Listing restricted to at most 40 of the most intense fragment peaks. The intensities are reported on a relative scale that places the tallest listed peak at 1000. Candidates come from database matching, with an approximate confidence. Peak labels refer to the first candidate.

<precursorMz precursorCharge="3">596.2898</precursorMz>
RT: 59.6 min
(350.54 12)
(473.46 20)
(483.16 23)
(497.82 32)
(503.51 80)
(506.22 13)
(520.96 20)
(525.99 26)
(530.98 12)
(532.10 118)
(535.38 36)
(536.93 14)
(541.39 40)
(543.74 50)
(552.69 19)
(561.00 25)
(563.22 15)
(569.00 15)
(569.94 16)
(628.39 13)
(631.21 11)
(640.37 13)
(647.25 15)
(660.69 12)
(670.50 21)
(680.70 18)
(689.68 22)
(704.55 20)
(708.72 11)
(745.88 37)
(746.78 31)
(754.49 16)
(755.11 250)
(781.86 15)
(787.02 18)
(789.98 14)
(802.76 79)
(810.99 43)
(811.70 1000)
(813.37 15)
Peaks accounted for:
473.46  b9 2+
704.55  b13 2+
755.11  b14 2+ +T
811.70  b15 2+ +I
483.16  b5-NH3
Ranking:
1) DAAKNQVAM(+15.99)NPHNTIF	99%
PTMs: oxidation on M9
Chemical formula: C76H119N23O25S
Theoretical neutral mass: 1785.8468 Da
Mass error: +0.4 ppm
Backbone bonds with an ion: 4 of 15
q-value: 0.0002
Order taken from the database: D1-M9, N10-N13

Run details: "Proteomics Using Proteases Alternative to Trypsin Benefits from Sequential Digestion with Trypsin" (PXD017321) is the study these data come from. This sample is of Schizosaccharomyces pombe OY26 origin. Conditions of this sample: strain: oy26; material: whole cell lysate; extract: in-gel digest with AspN. Cleaved with Asp-N. Acquisition: CID on LTQ Orbitrap Elite. Fragment tolerance: 0.5 m/z.